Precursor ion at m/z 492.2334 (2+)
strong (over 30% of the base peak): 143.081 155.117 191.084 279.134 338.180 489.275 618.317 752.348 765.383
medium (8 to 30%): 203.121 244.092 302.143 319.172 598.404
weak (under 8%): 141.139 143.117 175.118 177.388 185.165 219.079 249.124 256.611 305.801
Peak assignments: {"175.118": "y1+ +R", "319.172": "y3+ +GS", "489.275": "y5+ +GI", "618.317": "y6+ +E", "765.383": "y7+ +F", "219.079": "b2+ +SM", "302.143": "y3-NH3+", "191.084": "a2+"}
Match: SMFEGIGSR [0.99]
Modified residues: none; Formula: C41H66N12O14S; Theoretical neutral mass: 982.4542 Da; Precursor mass error: -2.0 ppm; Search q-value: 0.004; Precursor neutral mass: 982.452 Da; Termini: one end was not made by the enzyme

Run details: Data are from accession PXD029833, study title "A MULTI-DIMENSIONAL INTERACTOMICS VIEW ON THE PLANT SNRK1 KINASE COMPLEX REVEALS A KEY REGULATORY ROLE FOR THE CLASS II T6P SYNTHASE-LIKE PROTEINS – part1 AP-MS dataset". Sample from Arabidopsis thaliana. Protease: trypsin.